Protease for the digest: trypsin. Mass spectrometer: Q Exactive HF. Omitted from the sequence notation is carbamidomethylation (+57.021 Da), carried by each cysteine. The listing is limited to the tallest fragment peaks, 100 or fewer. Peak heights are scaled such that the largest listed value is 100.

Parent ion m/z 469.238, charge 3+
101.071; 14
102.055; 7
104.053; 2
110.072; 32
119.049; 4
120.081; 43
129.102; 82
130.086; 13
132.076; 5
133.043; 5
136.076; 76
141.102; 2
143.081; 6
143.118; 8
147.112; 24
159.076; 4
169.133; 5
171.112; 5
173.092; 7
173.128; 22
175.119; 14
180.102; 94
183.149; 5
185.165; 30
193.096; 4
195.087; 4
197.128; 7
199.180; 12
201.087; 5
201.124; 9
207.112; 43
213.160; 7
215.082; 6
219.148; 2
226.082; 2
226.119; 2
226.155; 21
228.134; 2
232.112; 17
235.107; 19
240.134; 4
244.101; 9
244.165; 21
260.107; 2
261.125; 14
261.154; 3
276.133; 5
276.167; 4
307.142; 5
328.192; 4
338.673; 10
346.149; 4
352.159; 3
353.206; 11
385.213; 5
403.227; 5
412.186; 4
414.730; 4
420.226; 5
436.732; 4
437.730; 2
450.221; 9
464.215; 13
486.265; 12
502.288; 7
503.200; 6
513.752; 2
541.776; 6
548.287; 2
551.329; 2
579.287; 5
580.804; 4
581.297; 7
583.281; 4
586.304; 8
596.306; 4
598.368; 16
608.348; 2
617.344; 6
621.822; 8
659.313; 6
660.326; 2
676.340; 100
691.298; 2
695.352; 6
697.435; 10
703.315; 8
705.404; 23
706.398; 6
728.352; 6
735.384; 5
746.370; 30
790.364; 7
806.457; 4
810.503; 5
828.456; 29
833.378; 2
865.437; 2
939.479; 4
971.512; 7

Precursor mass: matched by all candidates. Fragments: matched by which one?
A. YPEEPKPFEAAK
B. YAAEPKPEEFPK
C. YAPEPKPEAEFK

(B)
Matches among the b and y ions: 3 for A, 10 for B and 4 for C.

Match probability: 99%
Ions assigned:
102.055 → immonium E
120.081 → immonium F
129.102 → y1-H2O
130.086 → y1-NH3
136.076 → immonium Y
147.112 → y1
207.112 → a2
226.155 → y2-H2O
235.107 → b2
244.165 → y2
437.730 → y7 2+
486.265 → y8 2+
541.776 → y9-H2O 2+
586.304 → y10 2+
621.822 → y11 2+
660.326 → b6
728.352 → y6-H2O
746.370 → y6
971.512 → y8